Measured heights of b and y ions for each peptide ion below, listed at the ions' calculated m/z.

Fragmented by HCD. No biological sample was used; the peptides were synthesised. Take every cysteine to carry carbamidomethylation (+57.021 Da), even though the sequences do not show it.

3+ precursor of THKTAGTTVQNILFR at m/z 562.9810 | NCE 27
```text
175.119,16.0 y1
239.114,19.0 b2
322.187,21.0 y2
331.703,2.0 y5++
349.185,4.0 b7++
367.209,4.0 b3
395.732,7.0 y6++
399.709,21.0 b8++
435.271,45.0 y3
445.266,4.0 y7++
449.243,18.0 b9++
468.257,3.0 b4
495.790,2.0 y8++
513.272,24.0 b10++
539.294,5.0 b5
548.355,28.0 y4
570.294,20.0 b11++
596.315,5.0 b6
610.343,3.0 y11++
626.836,9.0 b12++
660.867,2.0 y12++
662.398,79.0 y5
683.378,7.0 b13++
697.363,9.0 b7
724.915,8.0 y13++
790.457,100.0 y6
798.410,18.0 b8
889.525,17.0 y7
897.479,11.0 b9
990.573,4.0 y8
1025.537,3.0 b10
1139.580,2.0 b11
```

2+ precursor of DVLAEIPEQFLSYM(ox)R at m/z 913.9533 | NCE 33
```text
175.119,3.4 y1
215.103,36.4 b2
322.154,2.3 y2
328.187,48.9 b3
399.224,38.6 b4
485.218,3.4 y3
528.266,47.7 b5
572.250,11.4 y4
593.782,12.5 y9++
641.350,4.5 b6
650.324,4.5 y10++
685.334,5.7 y5
832.402,5.7 y6
960.461,5.7 y7
1089.503,3.4 y8
1186.556,100.0 y9
1299.640,12.5 y10
1428.683,8.0 y11
1499.720,6.8 y12
```

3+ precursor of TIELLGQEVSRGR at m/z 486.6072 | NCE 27
```text
215.139,11.0 b2
344.182,4.0 b3
444.736,14.0 y8++
457.266,1.0 b4
501.278,14.0 y9++
557.820,20.0 y10++
613.841,5.0 b11++
622.341,100.0 y11++
678.883,3.0 y12++
```

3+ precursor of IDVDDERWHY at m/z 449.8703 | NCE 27
```text
182.081,4.0 y1
229.118,8.0 b2
319.140,5.0 y2
395.685,14.0 y5++
453.199,7.0 y6++
505.219,2.0 y3
510.712,12.0 y7++
560.246,40.0 y8++
617.760,100.0 y9++
661.320,2.0 y4
790.363,4.0 y5
905.390,4.0 y6
1020.417,13.0 y7
```

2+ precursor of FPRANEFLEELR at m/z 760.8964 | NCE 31
```text
175.119,100.0 y1
245.128,6.0 b2
288.203,72.0 y2
401.230,18.0 b3
417.246,41.0 y3
488.256,7.0 b8++
546.288,6.0 y4
552.777,10.0 b9++
586.310,5.0 b5
617.299,5.0 b10++
638.836,41.0 y10++
659.372,12.0 y5
687.362,28.0 y11++
715.352,48.0 b6
806.441,32.0 y6
862.421,15.0 b7
935.483,9.0 y7
975.505,16.0 b8
1049.526,15.0 y8
1104.547,47.0 b9
1120.563,47.0 y9
1233.590,68.0 b10
1346.674,26.0 b11
```

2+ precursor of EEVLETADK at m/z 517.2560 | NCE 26
```text
147.113,6.0 y1
259.092,30.0 b2
262.140,9.0 y2
333.177,10.0 y3
338.679,9.0 y6++
358.161,7.0 b3
388.213,13.0 y7++
434.225,55.0 y4
471.245,1.0 b4
563.267,90.0 y5
676.351,100.0 y6
775.420,54.0 y7
904.462,3.0 y8
```

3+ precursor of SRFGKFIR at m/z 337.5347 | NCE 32
```text
175.119,57.0 y1
218.139,2.0 y3++
244.140,39.0 b2
282.187,1.0 y4++
288.203,68.0 y2
362.200,4.0 b6++
384.232,2.0 y6++
391.209,12.0 b3
435.271,100.0 y3
448.230,36.0 b4
563.366,4.0 y4
576.325,24.0 b5
620.388,6.0 y5
```

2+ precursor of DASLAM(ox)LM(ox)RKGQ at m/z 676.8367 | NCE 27
```text
187.071,25.0 b2
274.103,75.0 b3
332.193,12.5 y3
387.187,25.0 b4
448.228,12.5 y7++
458.225,37.5 b5
483.747,37.5 y8++
488.294,37.5 y4
540.289,37.5 y9++
575.291,25.0 b10++
583.805,75.0 y10++
603.802,62.5 b11++
619.323,100.0 y11++
635.329,25.0 y5
748.413,37.5 y6
895.449,37.5 y7
966.486,62.5 y8
```

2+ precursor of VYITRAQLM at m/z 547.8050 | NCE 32
```text
150.058,9.0 y1
263.142,28.0 y2
416.739,2.0 y7++
618.339,5.0 y5
633.372,3.0 b5
704.409,4.0 b6
719.387,33.0 y6
832.471,100.0 y7
945.552,5.0 b8
995.534,22.0 y8
```

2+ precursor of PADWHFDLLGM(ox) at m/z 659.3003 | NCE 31
```text
166.053,53.0 y1
169.097,6.0 b2
223.075,100.0 y2
284.124,9.0 b3
336.159,16.0 y3
435.182,24.0 b7++
449.243,4.0 y4
470.203,3.0 b4
491.725,17.0 b8++
548.267,3.0 b9++
564.270,2.0 y5
576.777,3.0 b10++
607.262,14.0 b5
711.338,2.0 y6
754.331,9.0 b6
848.397,3.0 y7
869.358,21.0 b7
982.442,32.0 b8
1034.476,2.0 y8
1095.526,23.0 b9
1149.503,3.0 y9
1152.547,11.0 b10
1220.541,3.0 y10
```

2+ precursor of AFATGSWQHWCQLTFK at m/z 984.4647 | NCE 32
```text
147.113,46.8 y1
219.113,95.8 b2
290.150,44.7 b3
294.181,76.6 y2
391.198,17.0 b4
395.229,74.5 y3
448.219,8.5 b5
508.313,29.8 y4
535.251,12.8 b6
560.274,12.8 y8++
636.372,19.2 y5
717.343,23.4 y10++
730.812,10.6 b12++
760.859,14.9 y11++
787.354,6.4 b13++
789.370,27.7 y12++
796.402,61.7 y6
839.893,55.3 y13++
849.389,10.6 b8
875.412,51.1 y14++
948.946,17.0 y15++
982.482,78.7 y7
986.448,34.0 b9
1119.540,100.0 y8
1172.527,27.7 b10
1247.599,31.9 y9
1332.558,21.3 b11
1433.678,27.7 y10
1460.616,31.9 b12
1520.710,23.4 y11
1573.700,21.3 b13
1577.732,42.6 y12
1674.748,8.5 b14
1678.779,21.3 y13
1749.817,14.9 y14
```

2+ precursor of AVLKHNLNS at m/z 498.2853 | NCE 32
```text
106.050,11.0 y1
171.113,100.0 b2
220.093,46.0 y2
275.179,4.0 b5++
284.197,10.0 b3
332.200,71.0 b6++
333.177,2.0 y3
388.742,21.0 b7++
412.292,4.0 b4
413.233,27.0 y7++
445.764,19.0 b8++
447.220,2.0 y4
462.767,13.0 y8++
549.351,20.0 b5
584.279,40.0 y5
663.394,62.0 b6
712.374,42.0 y6
776.478,42.0 b7
825.458,62.0 y7
924.526,3.0 y8
```

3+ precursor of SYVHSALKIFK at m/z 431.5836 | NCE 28
```text
147.113,13.0 y1
251.103,35.2 b2
268.184,1.9 y4++
294.181,16.7 y2
403.760,9.3 y7++
407.265,13.0 y3
472.290,87.1 y8++
487.230,3.7 b4
500.285,1.9 b9++
521.824,100.0 y9++
535.360,7.4 y4
603.356,18.5 y10++
645.299,3.7 b6
648.444,3.7 y5
719.481,5.6 y6
758.383,3.7 b7
806.513,31.5 y7
943.572,1.9 y8
```

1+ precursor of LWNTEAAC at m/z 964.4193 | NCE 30
```text
179.048,40.0 y1
250.086,42.0 y2
300.171,100.0 b2
321.123,26.0 y3
414.214,47.0 b3
450.165,10.0 y4
515.261,30.0 b4
551.213,8.0 y5
644.304,20.0 b5
715.341,21.0 b6
786.378,14.0 b7
```